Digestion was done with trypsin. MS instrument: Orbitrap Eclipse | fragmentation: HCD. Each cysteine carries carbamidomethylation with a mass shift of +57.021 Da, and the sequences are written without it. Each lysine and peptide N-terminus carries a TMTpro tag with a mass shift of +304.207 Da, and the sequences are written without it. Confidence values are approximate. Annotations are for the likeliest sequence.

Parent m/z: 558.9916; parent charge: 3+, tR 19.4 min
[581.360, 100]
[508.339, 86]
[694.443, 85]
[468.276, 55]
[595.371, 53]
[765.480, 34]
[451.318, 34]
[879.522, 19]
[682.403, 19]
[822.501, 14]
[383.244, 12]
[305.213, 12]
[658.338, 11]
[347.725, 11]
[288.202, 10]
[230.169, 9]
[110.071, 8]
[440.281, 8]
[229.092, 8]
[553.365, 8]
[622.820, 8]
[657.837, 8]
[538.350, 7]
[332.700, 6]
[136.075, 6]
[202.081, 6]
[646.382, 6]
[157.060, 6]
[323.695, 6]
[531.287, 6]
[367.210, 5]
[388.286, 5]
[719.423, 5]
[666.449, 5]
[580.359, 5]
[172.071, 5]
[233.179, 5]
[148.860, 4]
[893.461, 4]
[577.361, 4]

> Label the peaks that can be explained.
y1 = 451.318 | y2 = 508.339 | y3 = 595.371 | y4 = 682.403 | b1 = 468.276 | b2 = 581.360 | b3 = 694.443 | b4 = 765.480 | b5 = 822.501 | b6 = 879.522 | y3-H2O = 577.361 | y4-H2O++ = 332.700 | y7-NH3 = 893.461 | a1 = 440.281 | a2 = 553.365 | a3 = 666.449 | int GN = 172.071 | int NS = 202.081 | int GGN = 229.092 | imm. Y = 136.075 | cleaved tag = 305.213

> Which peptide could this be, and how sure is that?
YILAGGNSSGK, probability 0.99

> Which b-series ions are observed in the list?
b1, b2, b3, b4, b5 and b6.

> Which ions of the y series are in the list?
y1, y2, y3 and y4.

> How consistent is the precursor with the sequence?
With a calculated m/z of 558.9939, the error comes to -4.1 ppm.